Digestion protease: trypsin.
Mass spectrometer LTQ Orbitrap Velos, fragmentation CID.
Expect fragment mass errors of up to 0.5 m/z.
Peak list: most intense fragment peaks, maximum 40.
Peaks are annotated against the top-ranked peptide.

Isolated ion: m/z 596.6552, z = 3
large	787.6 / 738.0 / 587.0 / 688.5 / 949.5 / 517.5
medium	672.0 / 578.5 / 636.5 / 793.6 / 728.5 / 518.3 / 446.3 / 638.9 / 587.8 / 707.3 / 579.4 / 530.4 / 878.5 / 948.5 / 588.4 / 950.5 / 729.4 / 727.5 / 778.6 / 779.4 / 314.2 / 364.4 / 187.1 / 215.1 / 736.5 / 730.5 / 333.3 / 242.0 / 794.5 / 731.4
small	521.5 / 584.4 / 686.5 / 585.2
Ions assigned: 787.6 -> y15++, 738.0 -> y14++, 688.5 -> y13++, 517.5 -> y5, 672.0 -> b13++, 636.5 -> b12++, 728.5 -> b7 or b14++, 446.3 -> y4, 638.9 -> y12++, 588.4 -> y6, 778.6 -> y15-H2O++, 314.2 -> b3, 187.1 -> a2, 215.1 -> b2, 333.3 -> y3
Peptide matches:
#1 TLVVVTDDDKNAALSAR (secure)
Modifications: none; Calculated mass: 1786.9425 Da; Matched intensity: 56%; Bond coverage: 8 of 16; Order taken from the database: T1-L2, T6-N11, S15-R17